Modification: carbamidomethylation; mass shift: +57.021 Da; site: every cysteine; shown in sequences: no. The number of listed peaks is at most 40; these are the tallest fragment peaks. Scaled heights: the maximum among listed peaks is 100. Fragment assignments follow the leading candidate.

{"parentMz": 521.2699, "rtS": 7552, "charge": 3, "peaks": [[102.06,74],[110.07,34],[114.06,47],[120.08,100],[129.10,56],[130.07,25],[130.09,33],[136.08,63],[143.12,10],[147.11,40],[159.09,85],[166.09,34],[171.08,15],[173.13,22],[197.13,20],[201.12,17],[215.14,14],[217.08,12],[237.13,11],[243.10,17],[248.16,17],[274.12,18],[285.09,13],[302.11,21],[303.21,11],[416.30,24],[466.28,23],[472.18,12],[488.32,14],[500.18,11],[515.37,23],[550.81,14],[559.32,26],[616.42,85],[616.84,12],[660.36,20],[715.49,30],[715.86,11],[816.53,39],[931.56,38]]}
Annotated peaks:
immonium E 102.06
b1 114.06
y1-H2O 129.10
y1-NH3 130.09
y1 147.11
immonium W 159.09
TV-CO internal 173.13
TV internal 201.12
ES internal 217.08
b2 243.10
DW-CO internal 274.12
DW internal 302.11
y2 303.21
y3 416.30
y8 2+ 466.28
y4 515.37
y9-NH3 2+ 550.81
y9 2+ 559.32
y5 616.42
y10 2+ 616.84
y11 2+ 660.36
y6 715.49
y12-H2O 2+ 715.86
y7 816.53
y8 931.56
Candidate sequences:
1. [Acetyl]-AESDWDTVTVLRK (99%)
Modifications: acetylation on the N-terminus
Chemical formula: C68H108N18O24
Precursor mass error: +6.1 ppm
Intensity explained: 67%
Protein: Endothelial differentiation-related factor 1 (EDF1, O60869)
Observed mass: 1560.788 Da
Residues whose order the peaks leave open: none

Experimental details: The sample comes from Homo sapiens. The sample: method: Q Exactive, LC-MS/MS. Protein cleavage by trypsin. Fragmentation type: HCD.